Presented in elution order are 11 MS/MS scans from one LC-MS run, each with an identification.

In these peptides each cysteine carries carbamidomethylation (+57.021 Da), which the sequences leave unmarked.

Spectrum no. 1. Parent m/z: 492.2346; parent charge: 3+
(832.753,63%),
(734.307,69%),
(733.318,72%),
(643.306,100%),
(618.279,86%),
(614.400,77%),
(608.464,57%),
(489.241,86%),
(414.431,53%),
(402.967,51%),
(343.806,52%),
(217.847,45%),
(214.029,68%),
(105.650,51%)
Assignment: NKGAASGGVDEENAR [0.90]
Precursor error: +0.8 ppm | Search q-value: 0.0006 | Order taken from the database: N1-G8, E12-R15
Ion assignments: 643.306 [b8], 618.279 [y5], 489.241 [y4], 733.318 [y6]

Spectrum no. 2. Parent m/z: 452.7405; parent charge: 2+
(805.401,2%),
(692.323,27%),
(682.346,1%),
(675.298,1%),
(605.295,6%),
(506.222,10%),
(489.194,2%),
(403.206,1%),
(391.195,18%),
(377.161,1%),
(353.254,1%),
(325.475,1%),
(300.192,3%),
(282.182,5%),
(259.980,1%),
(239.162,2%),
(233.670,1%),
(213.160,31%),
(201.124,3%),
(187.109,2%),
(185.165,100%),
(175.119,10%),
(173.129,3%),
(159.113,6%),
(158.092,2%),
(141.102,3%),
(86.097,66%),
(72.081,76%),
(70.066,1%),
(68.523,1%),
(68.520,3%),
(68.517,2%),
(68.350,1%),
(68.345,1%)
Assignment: VLSVDSER [0.99]
Precursor error: +0.3 ppm | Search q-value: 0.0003 | Order taken from the database: S6-E7
Ion assignments: 185.165 [a2], 72.081 [imm(V)], 86.097 [imm(L/I)], 213.160 [b2], 692.323 [y6], 391.195 [y3], 506.222 [y4], 175.119 [y1], 605.295 [y5], 159.113 [SV-CO internal], 282.182 [b3-H2O], 201.124 [LS internal], 300.192 [b3], 173.129 [LS-CO internal], 187.109 [SV internal], 158.092 [y1-NH3], 489.194 [y4-NH3], 805.401 [y7], 675.298 [y6-NH3], 403.206 [y7++]

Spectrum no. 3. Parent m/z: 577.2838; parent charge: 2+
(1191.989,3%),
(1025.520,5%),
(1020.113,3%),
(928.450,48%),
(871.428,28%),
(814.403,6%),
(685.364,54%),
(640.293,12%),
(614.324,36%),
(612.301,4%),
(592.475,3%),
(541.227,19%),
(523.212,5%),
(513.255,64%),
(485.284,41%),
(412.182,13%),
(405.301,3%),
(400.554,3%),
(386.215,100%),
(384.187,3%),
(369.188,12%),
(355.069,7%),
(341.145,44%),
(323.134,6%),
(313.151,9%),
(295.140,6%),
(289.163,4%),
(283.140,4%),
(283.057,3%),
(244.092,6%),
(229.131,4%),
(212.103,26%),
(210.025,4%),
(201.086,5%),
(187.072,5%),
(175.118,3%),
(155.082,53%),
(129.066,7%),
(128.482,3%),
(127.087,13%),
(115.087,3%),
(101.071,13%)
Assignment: GAPGGEAEVPGGR [0.99]
Precursor error: +0.6 ppm | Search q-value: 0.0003 | Order taken from the database: G1-A2
Ion assignments: 386.215 [y4], 513.255 [y11++], 685.364 [y7], 155.082 [PG internal], 928.450 [y10], 341.145 [PGGE internal], 485.284 [y5], 614.324 [y6], 871.428 [y9], 212.103 [PGG internal], 541.227 [PGGEAE internal], 127.087 [PG-CO internal], 412.182 [PGGEA internal], 101.071 [a2], 369.188 [y4-NH3], 129.066 [b2], 244.092 [GGE internal], 814.403 [y8], 187.072 [GE internal], 201.086 [EA internal], 289.163 [y3], 283.140 [b4], 175.118 [y1]

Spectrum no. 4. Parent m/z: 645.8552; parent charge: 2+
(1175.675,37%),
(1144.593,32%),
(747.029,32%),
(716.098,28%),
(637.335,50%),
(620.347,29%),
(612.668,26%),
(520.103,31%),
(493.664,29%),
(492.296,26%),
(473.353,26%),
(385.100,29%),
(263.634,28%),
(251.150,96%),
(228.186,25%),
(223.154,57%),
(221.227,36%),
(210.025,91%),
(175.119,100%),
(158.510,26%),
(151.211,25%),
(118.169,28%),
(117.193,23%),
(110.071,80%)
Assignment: HLQLQPENRR [0.90]
Precursor error: +0.4 ppm | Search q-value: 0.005 | Order taken from the database: H1-L2, Q3-L4, P6-R9
Ion assignments: 175.119 [y1], 251.150 [b2], 110.071 [imm(H)], 223.154 [a2], 637.335 [precursor-NH3++], 620.347 [b5], 492.296 [b4]

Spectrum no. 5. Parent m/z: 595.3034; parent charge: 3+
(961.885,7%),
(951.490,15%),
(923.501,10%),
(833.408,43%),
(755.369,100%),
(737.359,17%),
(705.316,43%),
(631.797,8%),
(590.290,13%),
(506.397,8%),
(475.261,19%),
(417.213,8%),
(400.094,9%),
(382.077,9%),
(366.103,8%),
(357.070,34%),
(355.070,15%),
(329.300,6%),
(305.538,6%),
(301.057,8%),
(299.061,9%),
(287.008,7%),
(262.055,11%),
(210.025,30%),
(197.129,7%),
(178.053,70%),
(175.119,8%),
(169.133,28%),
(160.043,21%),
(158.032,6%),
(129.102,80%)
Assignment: EGLRPSDPVKDDSVNR [0.90]
Precursor error: +1.3 ppm | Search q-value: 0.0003 | Order taken from the database: E1-D7, P8-V9, S13-N15
Ion assignments: 755.369 [b7], 705.316 [y6], 833.408 [y7], 475.261 [y4], 737.359 [b7-H2O], 951.490 [b9], 590.290 [y5], 923.501 [a9], 417.213 [y7++], 175.119 [y1]

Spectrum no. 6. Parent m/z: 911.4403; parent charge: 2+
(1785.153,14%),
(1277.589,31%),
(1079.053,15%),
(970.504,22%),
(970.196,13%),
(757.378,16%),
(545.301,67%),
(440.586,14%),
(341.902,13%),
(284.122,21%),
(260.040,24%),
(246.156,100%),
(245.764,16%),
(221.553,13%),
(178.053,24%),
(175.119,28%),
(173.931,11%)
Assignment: EVPDAPQDGRPDAVEAR [0.90]
Precursor error: +0.4 ppm | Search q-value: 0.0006 | Order taken from the database: E1-D8, G9-R10, P11-D12, A13-E15
Ion assignments: 246.156 [y2], 545.301 [y5], 1277.589 [b12], 175.119 [y1], 970.504 [y9], 284.122 [PDA internal], 757.378 [y7]

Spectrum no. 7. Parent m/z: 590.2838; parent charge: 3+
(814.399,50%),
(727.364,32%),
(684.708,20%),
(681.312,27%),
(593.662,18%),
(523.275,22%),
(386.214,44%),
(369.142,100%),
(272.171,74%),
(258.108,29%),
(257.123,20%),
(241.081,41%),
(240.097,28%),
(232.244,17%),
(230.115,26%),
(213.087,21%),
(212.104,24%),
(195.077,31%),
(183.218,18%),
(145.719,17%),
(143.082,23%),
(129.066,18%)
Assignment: QEQLEAAGQSGFHNPR [0.90]
Precursor error: +0.4 ppm | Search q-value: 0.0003 | Order taken from the database: Q1-E2, Q3-Q9, G11-F12, P15-R16
Ion assignments: 369.142 [b3-NH3], 272.171 [y2], 814.399 [y7], 386.214 [y3], 241.081 [b2-NH3], 727.364 [y6], 258.108 [b2], 240.097 [b2-H2O], 681.312 [b6-H2O], 230.115 [a2], 212.104 [NP internal], 143.082 [AA internal], 523.275 [y4], 257.123 [AGQ internal], 129.066 [AG internal]

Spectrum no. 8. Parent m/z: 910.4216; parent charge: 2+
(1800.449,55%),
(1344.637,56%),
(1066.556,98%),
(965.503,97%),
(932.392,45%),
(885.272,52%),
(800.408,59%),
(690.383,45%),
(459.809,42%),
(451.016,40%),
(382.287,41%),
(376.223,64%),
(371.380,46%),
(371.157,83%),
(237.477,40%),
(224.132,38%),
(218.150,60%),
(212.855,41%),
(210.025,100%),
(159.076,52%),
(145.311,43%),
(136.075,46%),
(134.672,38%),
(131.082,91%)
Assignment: ETGTSDYTFQTNVSAAK [0.90]
Precursor error: +0.8 ppm | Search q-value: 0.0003 | Order taken from the database: E1-S5, D6-Y7, F9-Q10, T11-V13, S14-A15, A16-K17
Ion assignments: 1066.556 [y10], 965.503 [y9], 371.157 [b4-H2O], 376.223 [y4], 218.150 [y2], 1344.637 [y12], 136.075 [imm(Y)], 690.383 [y7]

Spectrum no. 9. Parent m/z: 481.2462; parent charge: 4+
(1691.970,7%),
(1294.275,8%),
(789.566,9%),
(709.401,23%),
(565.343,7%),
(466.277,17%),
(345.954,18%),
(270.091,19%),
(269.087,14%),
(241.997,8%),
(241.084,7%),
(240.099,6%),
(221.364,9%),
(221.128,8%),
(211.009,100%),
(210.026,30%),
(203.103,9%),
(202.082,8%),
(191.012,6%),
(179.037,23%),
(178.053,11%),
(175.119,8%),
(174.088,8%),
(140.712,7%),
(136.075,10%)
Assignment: NSTEYKLETFGSVYKR [0.90]
Precursor error: -1.3 ppm | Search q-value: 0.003 | Order taken from the database: N1-S2, T3-F10, G11-S12, Y14-K15
Ion assignments: 709.401 [y6], 466.277 [y3], 136.075 [imm(Y)], 174.088 [a2], 175.119 [y1], 202.082 [b2], 565.343 [y4]

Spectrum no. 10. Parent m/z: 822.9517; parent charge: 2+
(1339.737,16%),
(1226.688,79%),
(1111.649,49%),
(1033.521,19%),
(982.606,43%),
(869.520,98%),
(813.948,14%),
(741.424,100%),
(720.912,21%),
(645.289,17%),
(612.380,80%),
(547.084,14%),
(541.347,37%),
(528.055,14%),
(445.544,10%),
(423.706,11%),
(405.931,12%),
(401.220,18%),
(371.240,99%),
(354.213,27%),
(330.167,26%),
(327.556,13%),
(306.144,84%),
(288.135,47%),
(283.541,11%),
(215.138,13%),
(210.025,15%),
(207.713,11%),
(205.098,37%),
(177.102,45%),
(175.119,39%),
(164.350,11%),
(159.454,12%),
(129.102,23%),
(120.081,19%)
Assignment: GFTLDELKEAGIPVR [0.99]
Precursor error: +0.3 ppm | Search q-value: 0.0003 | Order taken from the database: G1-F2, G11-I12, P13-V14
Ion assignments: 741.424 [y7], 371.240 [y3], 869.520 [y8], 306.144 [b3], 612.380 [y6], 1226.688 [y11], 1111.649 [y10], 288.135 [b3-H2O], 177.102 [a2], 982.606 [y9], 175.119 [y1], 541.347 [y5], 205.098 [b2], 354.213 [y3-NH3], 330.167 [TLD internal], 720.912 [y13++], 1033.521 [b9], 120.081 [imm(F)], 401.220 [b4-H2O], 645.289 [b6-H2O], 813.948 [precursor-H2O++], 215.138 [TL internal]

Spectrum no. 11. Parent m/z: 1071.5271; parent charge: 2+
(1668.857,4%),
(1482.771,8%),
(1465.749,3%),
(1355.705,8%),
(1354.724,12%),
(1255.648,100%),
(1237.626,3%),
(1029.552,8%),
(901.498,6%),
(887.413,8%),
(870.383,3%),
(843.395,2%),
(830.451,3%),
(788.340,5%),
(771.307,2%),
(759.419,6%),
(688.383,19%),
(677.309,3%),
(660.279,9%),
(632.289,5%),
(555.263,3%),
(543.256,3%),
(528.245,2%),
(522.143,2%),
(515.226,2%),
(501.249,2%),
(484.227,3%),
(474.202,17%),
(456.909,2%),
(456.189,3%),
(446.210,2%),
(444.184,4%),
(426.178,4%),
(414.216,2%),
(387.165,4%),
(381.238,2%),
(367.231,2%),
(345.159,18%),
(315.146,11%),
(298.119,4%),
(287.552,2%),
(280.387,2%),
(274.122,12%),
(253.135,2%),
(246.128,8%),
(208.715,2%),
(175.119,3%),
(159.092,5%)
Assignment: CLAEWQVPEGAAAAPATLMR [0.99]
Precursor error: -0.1 ppm | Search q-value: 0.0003 | Order taken from the database: C1-L2, P8-E9, G10-A11, P15-M19
Ion assignments: 1255.648 [y13], 688.383 [y6], 345.159 [b3], 474.202 [b4], 1354.724 [y14], 274.122 [b2], 315.146 [WQ internal], 660.279 [b5], 246.128 [a2], 1482.771 [y15], 1029.552 [y11], 887.413 [b7], 901.498 [y9], 759.419 [y7], 159.092 [imm(W)], 788.340 [b6], 632.289 [a5], 387.165 [AEW internal], 444.184 [EWQ internal], 426.178 [EWQ-H2O internal], 1668.857 [y16], 830.451 [y8], 1465.749 [y15-NH3], 870.383 [b7-NH3], 1237.626 [y13-H2O], 543.256 [EWQV internal], 456.189 [b4-H2O], 175.119 [y1], 771.307 [b6-NH3], 414.216 [WQV internal], 515.226 [AEWQ internal], 446.210 [a4]

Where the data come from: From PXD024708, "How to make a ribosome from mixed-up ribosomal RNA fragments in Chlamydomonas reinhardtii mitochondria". The sample comes from Chlamydomonas reinhardtii. Methanol/ammonium acetate precipitation, DTT reduction, iodoacetamide alkylation, trypsin digestion; nanoLC (C18, 160 min gradient) on Q Exactive Plus, positive mode DDA, HCD top10. Enzyme: trypsin.